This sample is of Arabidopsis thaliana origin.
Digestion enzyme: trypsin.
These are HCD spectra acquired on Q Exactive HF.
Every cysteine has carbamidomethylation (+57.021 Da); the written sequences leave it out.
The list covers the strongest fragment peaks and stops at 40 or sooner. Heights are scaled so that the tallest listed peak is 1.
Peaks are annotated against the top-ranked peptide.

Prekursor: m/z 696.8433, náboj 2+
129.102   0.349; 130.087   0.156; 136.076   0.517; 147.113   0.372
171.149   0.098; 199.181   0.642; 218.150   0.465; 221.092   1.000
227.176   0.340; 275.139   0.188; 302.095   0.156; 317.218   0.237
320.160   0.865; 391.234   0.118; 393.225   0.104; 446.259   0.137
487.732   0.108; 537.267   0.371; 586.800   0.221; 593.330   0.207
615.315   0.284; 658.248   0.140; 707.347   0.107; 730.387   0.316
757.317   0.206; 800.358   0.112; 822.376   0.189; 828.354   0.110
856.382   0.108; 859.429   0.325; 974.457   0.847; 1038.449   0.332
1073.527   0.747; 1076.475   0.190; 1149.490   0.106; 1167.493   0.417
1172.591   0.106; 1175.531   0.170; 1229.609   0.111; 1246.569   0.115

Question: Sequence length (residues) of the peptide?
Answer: It contains 12 residues.

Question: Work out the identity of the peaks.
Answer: 147.113 = y1, 218.150 = y2, 317.218 = y3, 446.259 = y4, 593.330 = y5, 730.387 = y6, 859.429 = y7, 974.457 = y8, 487.732 = y8++, 1073.527 = y9, 537.267 = y9++, 1172.591 = y10, 586.800 = y10++, 1229.609 = y11, 615.315 = y11++, 221.092 = b2, 320.160 = b3, 800.358 = b7, 1076.475 = b9, 1175.531 = b10, 1246.569 = b11, 129.102 = y1-H2O, 130.087 = y1-NH3, 136.076 = imm Y

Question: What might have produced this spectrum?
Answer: YGVVDEHFEVAK
ID confidence: 0.99

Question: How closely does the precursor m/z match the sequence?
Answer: Expected m/z 696.8433; deviation -0.1 ppm.

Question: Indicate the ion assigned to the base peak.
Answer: At m/z 221.092 the ion is b2, which denotes the first 2 residues (YG), charge 1+.